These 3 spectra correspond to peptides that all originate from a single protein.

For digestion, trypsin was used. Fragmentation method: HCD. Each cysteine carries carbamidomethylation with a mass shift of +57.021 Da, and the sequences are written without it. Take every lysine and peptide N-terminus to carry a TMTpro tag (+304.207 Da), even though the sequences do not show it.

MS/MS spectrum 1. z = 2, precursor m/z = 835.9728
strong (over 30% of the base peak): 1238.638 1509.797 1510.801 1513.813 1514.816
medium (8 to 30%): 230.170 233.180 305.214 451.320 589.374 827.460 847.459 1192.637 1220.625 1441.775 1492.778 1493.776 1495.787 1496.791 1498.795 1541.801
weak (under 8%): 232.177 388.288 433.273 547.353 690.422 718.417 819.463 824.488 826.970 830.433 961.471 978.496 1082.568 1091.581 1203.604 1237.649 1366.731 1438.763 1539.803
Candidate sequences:
1) QREEMLEK - almost certain, 99%
Fragment assignments: 827.46 is parent-NH3^2 | 1220.63 is b7 | 451.32 is y1 | 847.46 is b4 | 305.21 is tag ion | 1192.64 is a7 | 589.37 is b2 | 1203.60 is b7-NH3 | 826.97 is parent-H2O^2 | 718.42 is b3 | 961.47 is b5-NH3 | 824.49 is y4 | 433.27 is b1 | 819.46 is a4 | 830.43 is b4-NH3 | 1091.58 is b6 | 978.50 is b5 | 1082.57 is y6 | 690.42 is a3

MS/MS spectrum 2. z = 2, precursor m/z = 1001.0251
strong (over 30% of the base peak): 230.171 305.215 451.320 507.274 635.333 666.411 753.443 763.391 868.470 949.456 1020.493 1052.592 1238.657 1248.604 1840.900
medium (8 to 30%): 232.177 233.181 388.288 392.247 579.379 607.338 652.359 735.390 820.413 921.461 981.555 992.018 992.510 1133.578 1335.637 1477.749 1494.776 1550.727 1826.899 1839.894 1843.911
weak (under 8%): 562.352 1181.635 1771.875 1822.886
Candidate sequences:
1) SDQQGEALDSSQK - almost certain, 99%
Fragment assignments: 507.27 is b2 | 753.44 is y4 | 451.32 is y1 | 1248.60 is b9 | 949.46 is b6 | 868.47 is y5 | 1020.49 is b7 | 763.39 is b4 | 635.33 is b3 | 305.22 is tag ion | 1238.66 is y9 | 666.41 is y3 | 1052.59 is y7 | 392.25 is b1 | 992.51 is parent-NH3^2 | 579.38 is y2 | 981.56 is y6 | 1133.58 is b8 | 820.41 is b5 | 992.02 is parent-H2O^2 | 921.46 is a6 | 1494.78 is y11 | 1335.64 is b10 | 1477.75 is y11-NH3 | 1550.73 is b12 | 607.34 is a3 | 562.35 is y2-NH3 | 1181.64 is y8

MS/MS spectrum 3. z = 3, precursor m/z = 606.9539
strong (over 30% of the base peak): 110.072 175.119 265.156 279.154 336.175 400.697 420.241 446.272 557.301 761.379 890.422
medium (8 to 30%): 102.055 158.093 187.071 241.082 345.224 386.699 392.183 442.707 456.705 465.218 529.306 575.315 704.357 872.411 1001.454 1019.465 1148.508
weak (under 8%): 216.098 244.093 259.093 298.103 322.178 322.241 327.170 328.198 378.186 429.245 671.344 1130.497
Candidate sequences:
1) DHNEEEGEETGLR - almost certain, 99%
Fragment assignments: 420.24 is b1 | 110.07 is H immonium | 336.18 is b3^2 | 557.30 is b2 | 279.15 is b2^2 | 761.38 is y7 | 400.70 is b4^2 | 890.42 is y8 | 175.12 is y1 | 446.27 is y4 | 575.32 is y5 | 1019.47 is y9 | 529.31 is a2 | 102.06 is E immonium | 465.22 is b5^2 | 872.41 is y8-H2O | 345.22 is y3 | 1148.51 is y10 | 392.18 is b4-NH3^2 | 456.71 is b5-NH3^2 | 158.09 is y1-NH3 | 704.36 is y6 | 187.07 is internal EG | 241.08 is internal EE-H2O | 1001.45 is y9-H2O | 244.09 is internal NE | 429.25 is y4-NH3 | 328.20 is y3-NH3 | 671.34 is b3 | 1130.50 is y10-H2O | 327.17 is b3-H2O^2 | 259.09 is internal EE | 216.10 is internal NE-CO

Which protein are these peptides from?
Leucine-rich repeat flightless-interacting protein 1 (LRRFIP1, Q32MZ4, Homo sapiens).

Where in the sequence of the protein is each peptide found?
QREEMLEK (243-250), DHNEEEGEETGLR (497-509), SDQQGEALDSSQK (555-567).

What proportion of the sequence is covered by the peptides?
Of 808 residues, they cover 34 (4%).